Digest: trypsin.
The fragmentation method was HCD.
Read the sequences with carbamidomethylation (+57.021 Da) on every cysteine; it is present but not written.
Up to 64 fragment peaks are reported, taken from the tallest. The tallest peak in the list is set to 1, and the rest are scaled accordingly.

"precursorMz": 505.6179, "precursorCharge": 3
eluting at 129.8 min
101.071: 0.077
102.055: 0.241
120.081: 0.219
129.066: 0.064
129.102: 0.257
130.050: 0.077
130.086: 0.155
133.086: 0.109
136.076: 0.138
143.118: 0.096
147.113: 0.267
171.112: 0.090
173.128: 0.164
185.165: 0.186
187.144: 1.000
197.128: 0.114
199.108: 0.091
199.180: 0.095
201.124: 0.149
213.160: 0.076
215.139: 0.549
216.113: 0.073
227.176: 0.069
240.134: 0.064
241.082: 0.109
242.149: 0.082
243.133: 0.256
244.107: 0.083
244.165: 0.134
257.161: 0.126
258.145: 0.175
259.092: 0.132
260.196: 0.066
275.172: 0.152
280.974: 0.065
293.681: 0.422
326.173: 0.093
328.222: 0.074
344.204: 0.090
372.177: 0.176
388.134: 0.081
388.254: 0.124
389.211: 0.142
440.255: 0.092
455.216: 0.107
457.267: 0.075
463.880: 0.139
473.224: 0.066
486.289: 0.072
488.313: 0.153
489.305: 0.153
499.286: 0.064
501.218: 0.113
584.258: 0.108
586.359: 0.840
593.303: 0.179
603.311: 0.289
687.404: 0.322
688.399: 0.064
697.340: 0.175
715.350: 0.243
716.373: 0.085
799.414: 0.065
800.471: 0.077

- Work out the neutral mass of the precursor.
  The expression (m/z − 1.00728) × 3 evaluates to 1513.832 Da.

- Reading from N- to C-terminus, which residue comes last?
  That is lysine (K).

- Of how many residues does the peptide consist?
  Residues: 13.

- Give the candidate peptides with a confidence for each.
  TILEEEITPTIQK 99%

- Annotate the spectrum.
  101.071 immonium Q; 102.055 immonium E; 129.102 y1-H2O; 130.086 y1-NH3; 147.113 y1; 171.112 internal TP-CO; 187.144 a2; 197.128 b2-H2O; 199.108 internal TP; 199.180 internal IL-CO; 215.139 b2; 227.176 internal IL; 241.082 internal EE-H2O; 242.149 internal IQ; 243.133 internal LE; 257.161 y2-H2O; 258.145 y2-NH3; 259.092 internal EE; 275.172 y2; 293.681 y5^2; 328.222 b3; 344.204 y6^2; 372.177 internal LEE; 388.134 internal EEE; 388.254 y3; 457.267 b4; 473.224 internal EEIT; 489.305 y4; 501.218 internal LEEE; 586.359 y5; 687.404 y6; 697.340 b6-H2O; 715.350 b6